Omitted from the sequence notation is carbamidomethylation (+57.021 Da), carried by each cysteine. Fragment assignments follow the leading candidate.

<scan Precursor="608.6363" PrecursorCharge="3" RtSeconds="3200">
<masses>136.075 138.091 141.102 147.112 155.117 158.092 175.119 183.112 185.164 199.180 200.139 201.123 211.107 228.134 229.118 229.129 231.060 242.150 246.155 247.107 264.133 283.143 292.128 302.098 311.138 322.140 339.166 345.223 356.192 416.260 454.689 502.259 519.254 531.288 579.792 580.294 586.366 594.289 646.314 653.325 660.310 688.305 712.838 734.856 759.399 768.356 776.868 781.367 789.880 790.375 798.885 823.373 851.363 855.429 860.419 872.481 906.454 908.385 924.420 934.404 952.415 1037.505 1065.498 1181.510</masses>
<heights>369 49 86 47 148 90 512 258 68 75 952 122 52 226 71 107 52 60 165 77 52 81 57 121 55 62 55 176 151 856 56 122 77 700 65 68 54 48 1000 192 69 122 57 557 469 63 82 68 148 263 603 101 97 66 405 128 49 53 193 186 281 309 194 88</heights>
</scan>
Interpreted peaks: none made
Sequence: unidentified
Measured neutral mass: 1822.887 Da

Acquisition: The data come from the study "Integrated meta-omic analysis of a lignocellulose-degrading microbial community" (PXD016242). Conditions of this sample: organism: SEM1b microbial consortium (Ruminiclostridium thermocellum, Coprothermobacter proteolyticus, Methanothermobacter thermautotrophicus and others); material: cells from culture; medium: spruce cellulose medium; time: 18 h. The protease here was trypsin. Recorded with HCD fragmentation (instrument: Q Exactive).